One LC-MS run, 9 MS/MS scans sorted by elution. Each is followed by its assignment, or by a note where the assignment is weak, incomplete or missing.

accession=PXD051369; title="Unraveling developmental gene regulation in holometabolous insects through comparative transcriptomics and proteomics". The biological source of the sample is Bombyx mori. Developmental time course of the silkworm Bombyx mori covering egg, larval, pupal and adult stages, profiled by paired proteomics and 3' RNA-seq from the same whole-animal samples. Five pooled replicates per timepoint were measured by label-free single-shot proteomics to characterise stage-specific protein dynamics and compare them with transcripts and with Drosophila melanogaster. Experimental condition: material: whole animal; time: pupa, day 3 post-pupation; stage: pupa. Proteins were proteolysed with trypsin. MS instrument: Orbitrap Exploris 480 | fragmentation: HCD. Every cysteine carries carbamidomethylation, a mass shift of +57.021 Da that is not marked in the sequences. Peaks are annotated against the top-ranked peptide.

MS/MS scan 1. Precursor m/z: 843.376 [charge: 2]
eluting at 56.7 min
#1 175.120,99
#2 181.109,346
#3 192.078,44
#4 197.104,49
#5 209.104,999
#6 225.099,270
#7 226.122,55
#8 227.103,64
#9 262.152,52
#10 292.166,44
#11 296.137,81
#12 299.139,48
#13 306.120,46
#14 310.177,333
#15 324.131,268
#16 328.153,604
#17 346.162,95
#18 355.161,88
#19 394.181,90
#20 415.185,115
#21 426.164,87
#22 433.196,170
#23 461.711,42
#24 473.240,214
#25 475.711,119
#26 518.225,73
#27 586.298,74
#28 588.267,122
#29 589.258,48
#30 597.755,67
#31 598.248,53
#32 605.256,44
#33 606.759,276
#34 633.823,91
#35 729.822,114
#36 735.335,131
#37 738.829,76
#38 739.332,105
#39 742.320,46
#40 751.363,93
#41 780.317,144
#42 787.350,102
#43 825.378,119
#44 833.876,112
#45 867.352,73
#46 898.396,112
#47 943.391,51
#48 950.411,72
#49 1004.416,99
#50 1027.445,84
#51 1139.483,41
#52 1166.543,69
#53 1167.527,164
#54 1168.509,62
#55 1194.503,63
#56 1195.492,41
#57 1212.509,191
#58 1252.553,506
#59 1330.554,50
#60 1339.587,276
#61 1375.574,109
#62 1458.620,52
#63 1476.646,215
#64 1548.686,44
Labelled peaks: y2 +YK at 310.177 | y3 +Y at 473.240 | y4 +D at 588.267 | y5 +F at 735.335 | y6 +Y at 898.396 | y7 +E at 1027.445 | y9 +PQ at 1252.553 | y10 +S at 1339.587 | y11 +H at 1476.646 | y11 2+ at 738.829 | b2 +HA at 209.104 | b3 +H at 346.162 | b4 +S at 433.196 | b7 +PQE at 787.350 | b7 2+ at 394.181 | b8 +Y at 950.411 | b8 2+ at 475.711 | b10 +FD at 1212.509 | b10 2+ at 606.759 | b11 +Y at 1375.574 | y2-H2O at 292.166 | y11-H2O 2+ at 729.822 | b3-H2O at 328.153 | b4-H2O at 415.185 | b10-H2O at 1194.503 | b10-NH3 at 1195.492 | b10-H2O 2+ at 597.755 | b10-NH3 2+ at 598.248 | a2 at 181.109 | p-H2O 2+ at 833.876 | internal HS-CO at 197.104 | internal HS at 225.099 | internal AHS at 296.137 | internal PQE at 355.161 | internal YFD at 426.164 | internal PQEY at 518.225 | internal PQEYFD at 780.317 | y11 2+ isotope at 739.332
Possible identities:
* HAHSPQEYFDYYK isolated at M+1 | 99%
Explained intensity: 78%
Cleavages seen: 9 of 12
Precursor neutral mass: 1684.737 Da (M+1 peak)

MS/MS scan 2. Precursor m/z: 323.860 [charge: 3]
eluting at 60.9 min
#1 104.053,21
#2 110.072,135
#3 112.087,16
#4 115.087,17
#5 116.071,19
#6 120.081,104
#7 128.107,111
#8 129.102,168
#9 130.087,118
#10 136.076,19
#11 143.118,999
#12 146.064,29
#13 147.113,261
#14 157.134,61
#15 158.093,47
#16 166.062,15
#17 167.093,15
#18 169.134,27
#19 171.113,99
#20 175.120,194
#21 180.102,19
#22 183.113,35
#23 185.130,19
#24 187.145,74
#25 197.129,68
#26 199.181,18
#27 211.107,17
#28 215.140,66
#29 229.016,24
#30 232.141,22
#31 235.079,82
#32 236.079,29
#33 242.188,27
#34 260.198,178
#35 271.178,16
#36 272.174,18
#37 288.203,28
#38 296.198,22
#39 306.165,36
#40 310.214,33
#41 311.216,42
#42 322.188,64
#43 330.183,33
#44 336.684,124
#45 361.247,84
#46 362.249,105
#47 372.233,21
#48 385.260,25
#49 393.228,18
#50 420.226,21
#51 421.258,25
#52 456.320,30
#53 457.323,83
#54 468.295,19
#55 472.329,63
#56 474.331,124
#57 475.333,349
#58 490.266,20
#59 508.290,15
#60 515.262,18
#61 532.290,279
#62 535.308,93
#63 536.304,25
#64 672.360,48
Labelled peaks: y1 +R at 175.120 | y3 +FV at 421.258 | y4 +N at 535.308 | y5 +H at 672.360 | y5 2+ at 336.684 | y6 2+ +L at 393.228 | b2 +LA at 185.130 | y1-NH3 at 158.093 | y7-NH3 2+ at 420.226 | b5-NH3 at 532.290 | a2 at 157.134 | internal ALH at 322.188 | imm H at 110.072 | imm R-NH3 at 112.087 | imm F at 120.081
Possible identities:
* LALHNFVR | 98%
Explained intensity: 25%
Cleavages seen: 5 of 7
Precursor neutral mass: 968.558 Da

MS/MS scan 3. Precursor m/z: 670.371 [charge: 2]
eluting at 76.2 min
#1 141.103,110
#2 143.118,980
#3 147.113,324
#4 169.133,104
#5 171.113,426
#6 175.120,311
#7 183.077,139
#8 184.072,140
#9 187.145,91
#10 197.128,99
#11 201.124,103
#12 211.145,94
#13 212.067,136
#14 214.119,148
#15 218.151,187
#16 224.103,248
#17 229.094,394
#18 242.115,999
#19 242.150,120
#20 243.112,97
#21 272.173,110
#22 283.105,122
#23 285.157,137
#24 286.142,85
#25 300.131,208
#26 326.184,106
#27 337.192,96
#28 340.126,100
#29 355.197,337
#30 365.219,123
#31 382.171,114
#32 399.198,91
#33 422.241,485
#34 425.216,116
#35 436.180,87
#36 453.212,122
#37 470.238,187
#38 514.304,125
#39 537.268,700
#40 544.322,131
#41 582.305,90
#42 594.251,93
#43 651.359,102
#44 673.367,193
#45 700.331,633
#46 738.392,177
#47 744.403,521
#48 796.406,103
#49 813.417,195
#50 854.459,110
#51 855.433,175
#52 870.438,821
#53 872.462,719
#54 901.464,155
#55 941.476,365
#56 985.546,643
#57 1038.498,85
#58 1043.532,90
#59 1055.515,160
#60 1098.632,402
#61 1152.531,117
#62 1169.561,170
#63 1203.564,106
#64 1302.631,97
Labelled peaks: y1 +R at 175.120 | y4 +QQL at 544.322 | y5 +E at 673.367 | y6 +A at 744.403 | y7 +Q at 872.462 | y8 +L at 985.546 | y9 +L at 1098.632 | b2 +(ac)-AQ at 242.115 | b3 +L at 355.197 | y7-H2O at 854.459 | y7-NH3 at 855.433 | b2-H2O at 224.103 | b3-H2O at 337.192 | a2 at 214.119
Possible identities:
* (ac)-AQLLQAEQQLR | 80%
Precursor neutral mass: 1338.727 Da

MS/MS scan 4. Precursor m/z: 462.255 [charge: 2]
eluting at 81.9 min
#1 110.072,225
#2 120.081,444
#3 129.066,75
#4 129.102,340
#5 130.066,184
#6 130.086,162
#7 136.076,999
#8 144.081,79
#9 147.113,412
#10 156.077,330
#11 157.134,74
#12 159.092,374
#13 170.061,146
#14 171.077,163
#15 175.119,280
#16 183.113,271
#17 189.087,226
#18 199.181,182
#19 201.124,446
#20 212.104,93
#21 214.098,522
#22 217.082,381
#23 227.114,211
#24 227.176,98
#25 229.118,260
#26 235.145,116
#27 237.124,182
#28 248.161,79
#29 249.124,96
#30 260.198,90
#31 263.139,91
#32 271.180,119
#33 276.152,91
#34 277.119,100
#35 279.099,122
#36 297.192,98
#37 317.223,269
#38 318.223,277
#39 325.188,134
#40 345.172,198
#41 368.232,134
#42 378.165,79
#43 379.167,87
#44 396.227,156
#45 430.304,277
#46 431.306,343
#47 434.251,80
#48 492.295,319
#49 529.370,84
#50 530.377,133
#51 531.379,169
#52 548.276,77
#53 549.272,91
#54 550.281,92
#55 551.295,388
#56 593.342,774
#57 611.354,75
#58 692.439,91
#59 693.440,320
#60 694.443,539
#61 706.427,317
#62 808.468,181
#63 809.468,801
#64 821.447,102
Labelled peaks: y1 +R at 175.119 | y4 +GFL at 492.295 | y5 +T at 593.342 | y6 +I at 706.427 | y7 +D at 821.447 | b2 +TD at 217.082 | y2-NH3 at 271.180 | a2 at 189.087 | imm F at 120.081
Possible identities:
* TDITGFLR isolated at M+1 | 99%
Explained intensity: 20%
Cleavages seen: 5 of 7
Precursor neutral mass: 922.495 Da (M+1 peak)

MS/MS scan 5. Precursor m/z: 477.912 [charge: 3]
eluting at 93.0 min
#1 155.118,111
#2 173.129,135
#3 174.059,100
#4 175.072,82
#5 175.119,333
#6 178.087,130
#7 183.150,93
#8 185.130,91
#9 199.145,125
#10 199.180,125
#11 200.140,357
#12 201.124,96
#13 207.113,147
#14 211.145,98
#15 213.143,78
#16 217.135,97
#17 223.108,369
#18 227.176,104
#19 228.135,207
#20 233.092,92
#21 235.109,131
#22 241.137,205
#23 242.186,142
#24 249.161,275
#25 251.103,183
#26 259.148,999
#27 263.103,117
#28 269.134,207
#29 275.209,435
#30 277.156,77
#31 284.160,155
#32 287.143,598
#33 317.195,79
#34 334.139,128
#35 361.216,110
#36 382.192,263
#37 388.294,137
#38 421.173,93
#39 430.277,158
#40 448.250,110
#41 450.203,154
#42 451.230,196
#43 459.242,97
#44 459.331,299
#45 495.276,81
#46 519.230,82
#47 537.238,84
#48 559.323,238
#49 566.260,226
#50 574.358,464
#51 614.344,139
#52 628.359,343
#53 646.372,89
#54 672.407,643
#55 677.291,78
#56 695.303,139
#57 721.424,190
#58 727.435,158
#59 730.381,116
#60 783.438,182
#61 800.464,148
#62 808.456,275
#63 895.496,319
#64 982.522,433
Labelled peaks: y2 +KK at 275.209 | y3 +L at 388.294 | y4 +A at 459.331 | y5 +D at 574.358 | y6 +F at 721.424 | y6 2+ at 361.216 | y7 +S at 808.456 | y8 +S at 895.496 | y8 2+ at 448.250 | y9 +S at 982.522 | b1 +(+26)-M(ox) at 174.059 | b2 +L at 287.143 | b3 +Y at 450.203 | b4 +S at 537.238 | b2-H2O at 269.134 | b4-H2O at 519.230 | a2 at 259.148 | internal FDA at 334.139 | internal SFDA at 421.173
Possible identities:
* (+26)-M(ox)LYSSSFDALKK | 90%
Explained intensity: 41%
Cleavages seen: 10 of 11
Precursor neutral mass: 1430.714 Da

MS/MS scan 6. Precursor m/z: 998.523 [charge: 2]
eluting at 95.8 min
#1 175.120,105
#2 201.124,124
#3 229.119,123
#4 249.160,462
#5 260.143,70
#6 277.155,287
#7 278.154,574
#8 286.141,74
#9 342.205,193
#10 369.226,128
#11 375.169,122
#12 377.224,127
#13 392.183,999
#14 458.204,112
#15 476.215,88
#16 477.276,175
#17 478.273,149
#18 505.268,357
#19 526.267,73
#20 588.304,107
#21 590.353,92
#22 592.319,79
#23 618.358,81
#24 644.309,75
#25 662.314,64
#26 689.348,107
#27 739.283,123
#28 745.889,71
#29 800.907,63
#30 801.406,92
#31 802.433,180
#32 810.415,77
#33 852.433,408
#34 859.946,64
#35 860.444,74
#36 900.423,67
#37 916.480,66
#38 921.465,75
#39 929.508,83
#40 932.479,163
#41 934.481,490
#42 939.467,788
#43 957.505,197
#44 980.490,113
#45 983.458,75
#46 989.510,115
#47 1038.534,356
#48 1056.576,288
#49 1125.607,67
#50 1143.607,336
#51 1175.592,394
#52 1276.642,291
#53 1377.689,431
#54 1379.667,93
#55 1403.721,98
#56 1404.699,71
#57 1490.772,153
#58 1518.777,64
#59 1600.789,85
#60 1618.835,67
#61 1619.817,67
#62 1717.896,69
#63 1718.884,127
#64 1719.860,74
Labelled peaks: y2 +MK at 278.154 | y3 +V at 377.224 | y4 +T at 478.273 | y5 +N at 592.319 | y7 +PY at 852.433 | y8 +S at 939.467 | y9 +V at 1038.534 | y10 +H at 1175.592 | y10 2+ at 588.304 | y11 +T at 1276.642 | y12 +T at 1377.689 | y12 2+ at 689.348 | y13 +L at 1490.772 | y13 2+ at 745.889 | y14 2+ +L at 802.433 | y15 +D at 1718.884 | y15 2+ at 859.946 | y16 2+ +L at 916.480 | b2 +YL at 277.155 | b3 +D at 392.183 | b4 +L at 505.268 | b5 +L at 618.358 | b8 +TTH at 957.505 | b9 +V at 1056.576 | b10 +S at 1143.607 | b12 +PY at 1403.721 | b15 +NTV at 1717.896 | y2-H2O at 260.143 | b10-H2O at 1125.607 | b14-H2O 2+ at 800.907 | b14-NH3 2+ at 801.406 | a2 at 249.160 | a4 at 477.276 | a5 at 590.353 | a8 at 929.508 | p-NH3 2+ at 989.510 | internal TV at 201.124 | internal LD at 229.119 | internal LDL at 342.205 | internal PYN at 375.169 | internal PYNT at 476.215 | y15 2+ isotope at 860.444
Possible identities:
* YLDLLTTHVSPYNTVMK isolated at M+1 | 99%
Explained intensity: 80%
Cleavages seen: 14 of 16
Precursor neutral mass: 1995.031 Da (M+1 peak)

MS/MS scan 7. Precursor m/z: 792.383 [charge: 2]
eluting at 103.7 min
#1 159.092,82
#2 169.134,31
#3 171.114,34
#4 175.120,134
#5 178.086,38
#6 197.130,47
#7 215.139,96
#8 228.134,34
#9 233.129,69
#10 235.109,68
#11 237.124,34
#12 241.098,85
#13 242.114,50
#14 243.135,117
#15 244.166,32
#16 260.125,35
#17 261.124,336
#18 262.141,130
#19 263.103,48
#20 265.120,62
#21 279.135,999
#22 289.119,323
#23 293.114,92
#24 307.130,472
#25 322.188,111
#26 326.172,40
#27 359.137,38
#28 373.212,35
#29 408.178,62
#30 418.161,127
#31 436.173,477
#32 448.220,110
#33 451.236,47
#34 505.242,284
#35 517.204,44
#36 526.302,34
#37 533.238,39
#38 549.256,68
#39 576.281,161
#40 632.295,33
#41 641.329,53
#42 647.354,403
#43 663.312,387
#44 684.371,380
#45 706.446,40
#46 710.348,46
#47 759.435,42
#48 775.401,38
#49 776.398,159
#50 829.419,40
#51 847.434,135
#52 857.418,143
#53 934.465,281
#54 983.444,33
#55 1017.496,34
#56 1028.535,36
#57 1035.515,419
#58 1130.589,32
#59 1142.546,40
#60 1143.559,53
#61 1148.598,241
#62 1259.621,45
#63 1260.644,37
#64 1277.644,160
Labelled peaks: y2 +DK at 262.141 | y3 +W at 448.220 | y4 +G at 505.242 | y5 +A at 576.281 | y6 +S at 663.312 | y7 +I at 776.398 | y8 +A at 847.434 | y9 +S at 934.465 | y10 +T at 1035.515 | y11 +L at 1148.598 | y12 +E at 1277.644 | b2 +(ac)-TY at 307.130 | b3 +E at 436.173 | b4 +L at 549.256 | y8-H2O at 829.419 | y10-H2O at 1017.496 | y11-H2O at 1130.589 | y12-H2O at 1259.621 | b2-H2O at 289.119 | b3-H2O at 418.161 | b5-H2O at 632.295 | a2 at 279.135 | a3 at 408.178 | internal LT-H2O at 197.130 | internal LT at 215.139 | internal TSA-H2O at 242.114 | internal EL at 243.135 | internal TSA at 260.125 | internal YE-CO at 265.120 | internal YE at 293.114 | internal GWD at 359.137 | internal LTSA at 373.212 | imm W at 159.092
Possible identities:
* (ac)-TYELTSAISAGWDK | 80%
Precursor neutral mass: 1582.751 Da

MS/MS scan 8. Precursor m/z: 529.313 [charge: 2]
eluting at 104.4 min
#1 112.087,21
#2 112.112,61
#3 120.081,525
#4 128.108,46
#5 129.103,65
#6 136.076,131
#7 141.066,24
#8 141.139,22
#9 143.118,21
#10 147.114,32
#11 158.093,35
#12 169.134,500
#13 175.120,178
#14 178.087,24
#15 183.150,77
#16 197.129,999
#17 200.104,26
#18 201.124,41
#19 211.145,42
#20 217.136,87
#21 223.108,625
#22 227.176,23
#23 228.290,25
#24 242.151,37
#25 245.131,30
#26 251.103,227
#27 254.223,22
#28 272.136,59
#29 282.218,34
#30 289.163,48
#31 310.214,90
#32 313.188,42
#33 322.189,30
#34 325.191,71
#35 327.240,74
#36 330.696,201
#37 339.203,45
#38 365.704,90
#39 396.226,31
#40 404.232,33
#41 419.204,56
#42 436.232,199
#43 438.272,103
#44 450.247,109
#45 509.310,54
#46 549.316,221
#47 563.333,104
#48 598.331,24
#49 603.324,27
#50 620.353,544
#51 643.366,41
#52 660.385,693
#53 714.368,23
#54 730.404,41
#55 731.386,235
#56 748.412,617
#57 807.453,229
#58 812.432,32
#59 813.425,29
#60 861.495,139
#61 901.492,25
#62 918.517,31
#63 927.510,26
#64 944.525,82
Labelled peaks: y1 +R at 175.120 | y2 +N at 289.163 | y3 +F at 436.232 | y4 +I at 549.316 | y5 +A at 620.353 | y6 +Q at 748.412 | y7 +I at 861.495 | y8 +G at 918.517 | b2 +(+26)-LG at 197.129 | b3 +I at 310.214 | b4 +Q at 438.272 | b5 +A at 509.310 | y1-NH3 at 158.093 | y2-NH3 at 272.136 | y3-NH3 at 419.204 | y5-NH3 at 603.324 | y6-NH3 at 731.386 | y8-NH3 at 901.492 | a1 at 112.112 | a2 at 169.134 | a3 at 282.218 | internal QA at 200.104 | internal IQ at 242.151 | internal IQA at 313.188 | imm R-NH3 at 112.087 | imm F at 120.081
Possible identities:
* (+26)-LGIQAIFNR | 90%
Explained intensity: 58%
Cleavages seen: 8 of 8
Precursor neutral mass: 1056.611 Da

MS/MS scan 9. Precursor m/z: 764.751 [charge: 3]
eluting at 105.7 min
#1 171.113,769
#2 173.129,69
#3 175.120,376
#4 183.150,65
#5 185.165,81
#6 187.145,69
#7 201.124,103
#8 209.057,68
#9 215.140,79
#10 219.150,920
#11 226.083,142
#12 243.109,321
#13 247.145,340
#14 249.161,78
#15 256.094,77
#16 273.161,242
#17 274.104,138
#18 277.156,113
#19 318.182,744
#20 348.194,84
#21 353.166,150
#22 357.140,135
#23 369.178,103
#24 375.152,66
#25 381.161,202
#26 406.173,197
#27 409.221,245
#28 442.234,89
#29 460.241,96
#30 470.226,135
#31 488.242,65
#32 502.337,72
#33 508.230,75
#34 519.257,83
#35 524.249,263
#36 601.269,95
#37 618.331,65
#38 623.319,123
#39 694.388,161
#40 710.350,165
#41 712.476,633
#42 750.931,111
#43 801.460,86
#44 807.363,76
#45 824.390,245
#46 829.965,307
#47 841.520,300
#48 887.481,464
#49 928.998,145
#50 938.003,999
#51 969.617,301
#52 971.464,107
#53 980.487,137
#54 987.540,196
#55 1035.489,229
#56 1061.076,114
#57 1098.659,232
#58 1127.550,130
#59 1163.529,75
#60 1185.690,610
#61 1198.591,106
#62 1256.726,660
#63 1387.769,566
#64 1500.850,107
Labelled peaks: y1 +R at 175.120 | y4 +TLL at 502.337 | y6 +PL at 712.476 | y7 +E at 841.520 | y8 +K at 969.617 | y9 +E at 1098.659 | y10 +S at 1185.690 | y11 +A at 1256.726 | y12 +M at 1387.769 | y12 2+ at 694.388 | y13 +I at 1500.850 | y13 2+ at 750.931 | y14 2+ +T at 801.460 | y15 2+ +G at 829.965 | y16 2+ +N(deam) at 887.481 | y17 2+ +T at 938.003 | y18 2+ +V at 987.540 | y19 2+ +F at 1061.076 | b2 +AV at 171.113 | b3 +F at 318.182 | y17-H2O 2+ at 928.998 | internal VT-CO at 173.129 | internal TI-CO at 187.145 | internal VT at 201.124 | internal TI at 215.140 | internal VF-CO at 219.150 | internal VF at 247.145 | internal TN(deam)G-H2O at 256.094 | internal TN(deam)G at 274.104 | internal FVT at 348.194 | internal TN(deam)GT at 375.152
Possible identities:
* AVFVTN(deam)GTIMASEKEPLTLLR isolated at M+1 | 90%
Explained intensity: 69%
Cleavages seen: 16 of 20
Precursor neutral mass: 2291.231 Da (M+1 peak)